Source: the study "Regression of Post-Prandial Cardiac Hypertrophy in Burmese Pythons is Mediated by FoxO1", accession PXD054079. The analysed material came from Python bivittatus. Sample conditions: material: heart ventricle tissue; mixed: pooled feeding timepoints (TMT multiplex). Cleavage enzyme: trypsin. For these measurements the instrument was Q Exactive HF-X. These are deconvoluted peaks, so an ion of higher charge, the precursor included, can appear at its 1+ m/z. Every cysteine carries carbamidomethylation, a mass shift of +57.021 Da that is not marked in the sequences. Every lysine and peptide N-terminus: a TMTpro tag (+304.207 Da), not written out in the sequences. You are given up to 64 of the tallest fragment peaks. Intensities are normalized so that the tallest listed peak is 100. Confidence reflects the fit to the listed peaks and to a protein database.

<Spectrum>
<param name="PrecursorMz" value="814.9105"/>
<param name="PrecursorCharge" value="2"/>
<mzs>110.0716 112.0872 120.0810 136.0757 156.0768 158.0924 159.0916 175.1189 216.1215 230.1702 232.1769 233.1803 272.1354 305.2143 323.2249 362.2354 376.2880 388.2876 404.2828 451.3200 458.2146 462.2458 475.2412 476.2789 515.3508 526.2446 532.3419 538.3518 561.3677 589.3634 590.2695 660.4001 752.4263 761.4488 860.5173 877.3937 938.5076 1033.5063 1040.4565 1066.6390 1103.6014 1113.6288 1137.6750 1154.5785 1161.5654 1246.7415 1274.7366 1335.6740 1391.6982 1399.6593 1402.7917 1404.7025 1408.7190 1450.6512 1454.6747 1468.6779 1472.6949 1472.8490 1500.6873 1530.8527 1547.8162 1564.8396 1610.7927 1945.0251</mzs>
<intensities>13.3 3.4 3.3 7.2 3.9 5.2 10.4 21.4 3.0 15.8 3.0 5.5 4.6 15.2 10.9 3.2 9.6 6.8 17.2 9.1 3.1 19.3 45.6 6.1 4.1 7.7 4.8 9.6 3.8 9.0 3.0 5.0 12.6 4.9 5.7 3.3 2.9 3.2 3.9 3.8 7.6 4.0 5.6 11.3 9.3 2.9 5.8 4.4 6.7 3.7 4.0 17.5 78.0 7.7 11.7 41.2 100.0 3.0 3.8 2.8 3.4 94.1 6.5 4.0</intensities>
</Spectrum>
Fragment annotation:
475.2412 → y3
175.1189 → y1
305.2143 → intact tag
752.4263 → b4
1154.5785 → b7
159.0916 → immonium W
589.3634 → b3
136.0757 → immonium Y
476.2789 → b2
158.0924 → y1-NH3
272.1354 → y2-NH3
1040.4565 → y7
561.3677 → a3
112.0872 → immonium R-NH3
877.3937 → y6
362.2354 → b1
458.2146 → y3-NH3
590.2695 → y4
938.5076 → b5
Sequence: GNLYWTDWNR
Certainty: very strong, 99%
Not ruled out: none close
Chemical formula: C69[13C]7H106N18[15N]2O20
Bond coverage: 8 of 9
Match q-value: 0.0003
Residues whose order the peaks leave open: W8-N9